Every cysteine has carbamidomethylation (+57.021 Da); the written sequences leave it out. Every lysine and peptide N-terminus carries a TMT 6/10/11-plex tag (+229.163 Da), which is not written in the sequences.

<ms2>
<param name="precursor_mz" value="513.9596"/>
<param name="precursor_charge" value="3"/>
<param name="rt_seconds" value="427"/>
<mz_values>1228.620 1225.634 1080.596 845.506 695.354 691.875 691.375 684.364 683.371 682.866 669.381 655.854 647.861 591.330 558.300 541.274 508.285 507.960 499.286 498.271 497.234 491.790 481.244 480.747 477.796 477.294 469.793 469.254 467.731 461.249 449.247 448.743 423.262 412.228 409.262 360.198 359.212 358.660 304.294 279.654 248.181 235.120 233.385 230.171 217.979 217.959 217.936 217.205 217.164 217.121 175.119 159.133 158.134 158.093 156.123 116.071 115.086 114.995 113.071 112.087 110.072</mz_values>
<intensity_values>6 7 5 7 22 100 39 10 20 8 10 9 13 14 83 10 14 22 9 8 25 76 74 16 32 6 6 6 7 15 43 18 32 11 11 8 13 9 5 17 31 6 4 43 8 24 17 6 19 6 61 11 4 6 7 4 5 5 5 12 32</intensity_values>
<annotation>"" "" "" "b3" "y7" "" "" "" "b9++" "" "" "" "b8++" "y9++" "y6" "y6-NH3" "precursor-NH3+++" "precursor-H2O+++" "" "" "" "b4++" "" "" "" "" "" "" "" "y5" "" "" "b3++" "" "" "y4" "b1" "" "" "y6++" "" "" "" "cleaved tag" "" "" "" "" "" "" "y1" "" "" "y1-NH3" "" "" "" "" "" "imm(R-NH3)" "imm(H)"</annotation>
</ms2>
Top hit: EKEHPTGGAR
Posterior probability: 0.99
Modified residues: only the fixed ones
Molecular formula: C60[13C]8H112N18[15N]2O20
Mass error: -0.1 ppm
Bond coverage: 7 of 9
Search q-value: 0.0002
Measured neutral mass: 1538.857 Da
Stretches of unproven order: K2-E3

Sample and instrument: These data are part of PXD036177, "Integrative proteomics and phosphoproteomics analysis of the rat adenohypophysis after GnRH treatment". This one is from Rattus norvegicus. Recorded for this sample: material: adenohypophysis; multiplexed conditions: negative control and GnRH (gonadorelin) treated. The enzyme used for digestion was trypsin. The instrument was Q Exactive HF, and the fragmentation method was HCD.